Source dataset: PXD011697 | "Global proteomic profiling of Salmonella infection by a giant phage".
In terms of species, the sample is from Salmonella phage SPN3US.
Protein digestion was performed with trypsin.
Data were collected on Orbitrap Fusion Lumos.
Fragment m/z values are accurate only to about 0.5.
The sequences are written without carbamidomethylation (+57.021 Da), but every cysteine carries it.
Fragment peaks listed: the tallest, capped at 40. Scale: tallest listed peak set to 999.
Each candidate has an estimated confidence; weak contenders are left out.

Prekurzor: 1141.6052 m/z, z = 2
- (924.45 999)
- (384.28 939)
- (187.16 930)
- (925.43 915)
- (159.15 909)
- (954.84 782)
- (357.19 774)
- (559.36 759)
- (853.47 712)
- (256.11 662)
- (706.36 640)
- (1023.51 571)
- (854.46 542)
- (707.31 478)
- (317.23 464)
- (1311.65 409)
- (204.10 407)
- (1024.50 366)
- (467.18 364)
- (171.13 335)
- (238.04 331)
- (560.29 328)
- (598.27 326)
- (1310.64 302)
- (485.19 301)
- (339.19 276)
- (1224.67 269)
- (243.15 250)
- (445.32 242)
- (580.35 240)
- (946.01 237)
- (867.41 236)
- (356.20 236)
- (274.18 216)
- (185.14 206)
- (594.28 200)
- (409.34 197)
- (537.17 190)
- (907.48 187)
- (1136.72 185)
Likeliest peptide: SVSTPSAQTLSSLVAFFNQLGK
Estimated confidence: 99%
Chemical formula: C102H164N26O33 | Calculated monoisotopic mass: 2281.1954 Da | Precursor error: +0.2 ppm | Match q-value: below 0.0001 | Measured neutral mass: 2281.196 Da
Assigned peaks: 204.10 [y2+], 317.23 [y3+], 445.32 [y4+], 706.36 [y6+], 853.47 [y7+], 924.45 [y8+], 1023.51 [y9+], 1136.72 [y10+], 1310.64 [y12+], 954.84 [y18++], 187.16 [b2+], 274.18 [b3+], 907.48 [y8-NH3+], 256.11 [b3-H2O+], 357.19 [b4-H2O+], 159.15 [a2+], 559.36 [y5+ or b6+], 1024.50 [y9+ iso1]